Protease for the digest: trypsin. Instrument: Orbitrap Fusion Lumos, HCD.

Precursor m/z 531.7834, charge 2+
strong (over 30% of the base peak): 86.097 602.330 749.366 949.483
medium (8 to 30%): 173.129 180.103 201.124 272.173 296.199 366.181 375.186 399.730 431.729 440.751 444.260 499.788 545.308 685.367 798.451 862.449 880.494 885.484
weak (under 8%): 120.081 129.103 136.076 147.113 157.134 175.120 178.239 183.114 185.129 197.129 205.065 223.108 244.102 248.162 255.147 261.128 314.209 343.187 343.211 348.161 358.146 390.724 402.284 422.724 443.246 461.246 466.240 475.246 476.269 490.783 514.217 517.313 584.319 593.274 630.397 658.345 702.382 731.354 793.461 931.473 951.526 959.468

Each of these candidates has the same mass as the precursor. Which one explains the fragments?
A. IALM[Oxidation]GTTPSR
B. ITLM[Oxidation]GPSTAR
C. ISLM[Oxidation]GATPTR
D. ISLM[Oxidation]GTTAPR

Final answer: D, ISLM[Oxidation]GTTAPR.

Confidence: 99%
Ion assignments: 86.097 = immonium L/I, 173.129 = a2, 175.120 = y1, 183.114 = b2-H2O, 201.124 = b2, 205.065 = int M[Oxidation]G, 255.147 = y2-NH3, 261.128 = int LM[Oxidation], 272.173 = y2, 296.199 = b3-H2O, 314.209 = b3, 343.187 = y7-CH4SO 2+, 343.211 = y3, 348.161 = int SLM[Oxidation], 366.181 = y7-H2O 2+, 375.186 = y7 2+, 399.730 = y8-CH4SO 2+, 422.724 = y8-H2O 2+, 431.729 = y8 2+, 443.246 = y9-CH4SO 2+, 444.260 = y4, 461.246 = b4, 466.240 = y9-H2O 2+, 475.246 = y9 2+, 499.788 = parent-CH4SO 2+, 545.308 = y5, 584.319 = y6-H2O, 602.330 = y6, 685.367 = y7-CH4SO, 731.354 = y7-H2O, 749.366 = y7, 798.451 = y8-CH4SO, 862.449 = y8, 885.484 = y9-CH4SO, 931.473 = y9-H2O, 949.483 = y9